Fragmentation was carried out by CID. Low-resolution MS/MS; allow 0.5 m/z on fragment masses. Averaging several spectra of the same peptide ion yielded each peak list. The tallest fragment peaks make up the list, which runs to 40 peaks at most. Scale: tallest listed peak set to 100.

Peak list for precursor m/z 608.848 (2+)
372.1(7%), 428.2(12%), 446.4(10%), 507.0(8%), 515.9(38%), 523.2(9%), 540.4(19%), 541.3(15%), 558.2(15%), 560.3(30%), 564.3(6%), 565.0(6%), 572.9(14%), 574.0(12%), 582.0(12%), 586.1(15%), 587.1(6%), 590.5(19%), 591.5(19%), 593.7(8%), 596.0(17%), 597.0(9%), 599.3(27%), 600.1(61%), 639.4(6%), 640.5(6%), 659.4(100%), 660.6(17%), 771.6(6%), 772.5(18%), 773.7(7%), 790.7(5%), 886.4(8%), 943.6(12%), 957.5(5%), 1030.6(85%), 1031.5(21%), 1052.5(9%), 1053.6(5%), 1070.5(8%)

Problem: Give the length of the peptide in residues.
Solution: Peptide length = 12 residues.

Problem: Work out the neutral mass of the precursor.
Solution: It comes to 1215.681 Da, via (m/z − 1.00728) × 2.

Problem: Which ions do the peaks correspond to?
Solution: b5-NH3 at 428.2, y4 at 446.4, y10^2+ at 515.9, b6 at 558.2, y5 at 560.3, precursor-H2O^2+ at 600.1, b7-H2O at 639.4, y6 at 659.4, y6 13C at 660.6, b8 at 771.6, y7 at 772.5, y8 at 886.4, y9 at 943.6, b10 at 957.5, y10 at 1030.6, y10 13C at 1031.5, b11-H2O at 1052.5, b11 at 1070.5

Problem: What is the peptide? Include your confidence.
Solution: SVSGNIVNSVIK [0.99]